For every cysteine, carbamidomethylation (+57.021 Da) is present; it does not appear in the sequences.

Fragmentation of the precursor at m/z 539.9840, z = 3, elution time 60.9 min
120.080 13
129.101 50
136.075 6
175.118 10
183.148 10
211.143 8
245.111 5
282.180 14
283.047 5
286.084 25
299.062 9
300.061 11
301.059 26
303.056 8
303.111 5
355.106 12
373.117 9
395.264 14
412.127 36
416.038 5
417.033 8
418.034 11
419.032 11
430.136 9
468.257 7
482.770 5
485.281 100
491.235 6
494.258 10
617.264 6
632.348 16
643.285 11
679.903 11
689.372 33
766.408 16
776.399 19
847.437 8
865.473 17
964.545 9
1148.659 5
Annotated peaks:
m/z 494.258: y4
m/z 766.408: y7 +GSK
m/z 865.473: y8 +V
m/z 964.545: y9 +V
m/z 482.770: y9++
m/z 1148.659: y11 +AL
m/z 679.903: y13++ +PL
m/z 129.101: y1-H2O
m/z 136.075: imm(Y)
Top hit: MKPLALVVGSKPYSK (fairly confident)
Formula: C75H128N18O19S | Precursor mass error: -1.4 ppm | Explained intensity: 22% | Cleavages seen: 6 of 14 | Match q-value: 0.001 | Source protein: Peptidyl-prolyl cis-trans isomerase FKBP17-2, chloroplastic (FKBP17-2, Q9LDY5) | Species: Arabidopsis thaliana | Precursor neutral mass: 1616.930 Da | Order taken from the database: M1-K2, P3-L4, A5-L6, G9-K11, P12-K15

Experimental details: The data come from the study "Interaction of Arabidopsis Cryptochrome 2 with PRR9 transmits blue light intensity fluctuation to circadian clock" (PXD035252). Sample organism: Arabidopsis thaliana. Two-week-old PRR9:PRR9-GFP seedlings, 5 h blue light; GFP-Trap immunoprecipitation, on-bead trypsin digestion; 20 cm EASY-Spray C18 nanoLC, 75 min gradient; Orbitrap Fusion Lumos DDA with HCD; Proteome Discoverer 2.4 with phosphorylation as variable modification. Recorded for this sample: genotype: PRR9:PRR9-GFP transgenic; material: seedlings; treatment: blue light 40 µmol m-2 s-1; time: 5 h blue light from ZT0 (ZT5); medium: MS medium with 3% sucrose; extract: GFP-Trap immunoprecipitation of PRR9-GFP, on-bead trypsin digest. Cleavage enzyme: trypsin. Setup: Orbitrap Fusion Lumos, HCD.